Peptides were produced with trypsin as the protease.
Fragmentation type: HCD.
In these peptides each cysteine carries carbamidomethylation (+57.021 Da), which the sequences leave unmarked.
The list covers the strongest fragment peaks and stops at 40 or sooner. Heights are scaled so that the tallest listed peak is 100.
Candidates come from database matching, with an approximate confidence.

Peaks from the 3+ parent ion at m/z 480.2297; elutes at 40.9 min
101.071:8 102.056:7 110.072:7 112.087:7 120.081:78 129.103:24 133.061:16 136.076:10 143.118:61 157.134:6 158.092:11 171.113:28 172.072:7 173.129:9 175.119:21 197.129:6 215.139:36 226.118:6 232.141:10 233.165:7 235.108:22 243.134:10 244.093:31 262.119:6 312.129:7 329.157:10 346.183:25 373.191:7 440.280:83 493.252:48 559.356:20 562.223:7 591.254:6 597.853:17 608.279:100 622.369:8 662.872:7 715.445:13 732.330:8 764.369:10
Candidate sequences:
* AVDQFNGVDFNGR [99%]
Elemental formula: C62H91N19O21 | Precursor mass error: +2.5 ppm | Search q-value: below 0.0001 | Order taken from the database: A1-V2, D3-N6
Marked peaks: y1+ (175.119), y2+ (232.141), y3+ (346.183), y4+ (493.252), y5+ (608.279), y7+ (764.369), b2+ (171.113), b7+ (732.330), y1-NH3+ (158.092), y3-NH3+ (329.157), y5-NH3+ (591.254), a2+ (143.118), internal NG (172.072), internal DQ (244.093), internal FN (262.119), Q immonium (101.071), R-NH3 immonium (112.087), F immonium (120.081)